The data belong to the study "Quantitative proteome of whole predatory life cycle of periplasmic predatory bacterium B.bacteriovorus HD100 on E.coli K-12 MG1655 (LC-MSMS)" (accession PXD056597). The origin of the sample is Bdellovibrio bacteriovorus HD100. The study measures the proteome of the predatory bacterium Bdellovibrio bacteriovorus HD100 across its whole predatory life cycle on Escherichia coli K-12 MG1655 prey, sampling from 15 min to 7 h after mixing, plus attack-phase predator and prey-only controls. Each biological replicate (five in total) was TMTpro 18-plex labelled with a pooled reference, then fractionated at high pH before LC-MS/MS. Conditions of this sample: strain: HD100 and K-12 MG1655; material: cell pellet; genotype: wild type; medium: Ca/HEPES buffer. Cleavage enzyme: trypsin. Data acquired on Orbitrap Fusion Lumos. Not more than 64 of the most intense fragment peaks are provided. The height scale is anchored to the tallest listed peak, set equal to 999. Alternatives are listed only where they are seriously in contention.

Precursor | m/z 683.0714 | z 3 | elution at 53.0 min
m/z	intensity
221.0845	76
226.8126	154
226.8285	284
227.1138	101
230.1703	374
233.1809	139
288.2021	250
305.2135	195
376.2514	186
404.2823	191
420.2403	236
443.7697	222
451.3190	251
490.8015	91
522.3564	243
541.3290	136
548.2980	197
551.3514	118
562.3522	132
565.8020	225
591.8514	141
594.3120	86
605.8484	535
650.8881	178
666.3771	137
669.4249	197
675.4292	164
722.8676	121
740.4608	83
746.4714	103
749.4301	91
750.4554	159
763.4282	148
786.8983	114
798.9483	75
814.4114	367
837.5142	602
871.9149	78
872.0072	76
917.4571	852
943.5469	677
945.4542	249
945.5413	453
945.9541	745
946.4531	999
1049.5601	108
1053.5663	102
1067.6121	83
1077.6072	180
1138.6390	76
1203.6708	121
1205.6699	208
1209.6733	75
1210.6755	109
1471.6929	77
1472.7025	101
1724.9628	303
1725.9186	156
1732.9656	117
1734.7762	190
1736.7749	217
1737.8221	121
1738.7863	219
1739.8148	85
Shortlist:
1. [+304.2071]-AGDK[+304.2071]TEPAFAK[+304.2071], 99%
Elemental formula: C74[13C]21H154N16[15N]6O26; Stretches of unproven order: G2-D3
Fragment ions:
ion	m/z
y1	451.3190
y2	522.3564
y3	669.4249
y4	740.4608
y5	837.5142
y7	1067.6121
y8²⁺	750.4554
b1	376.2514
b3	548.2980
b4²⁺	490.8015
b5²⁺	541.3290
b6²⁺	605.8484
b9²⁺	763.4282
b10²⁺	798.9483
intact tag	305.2135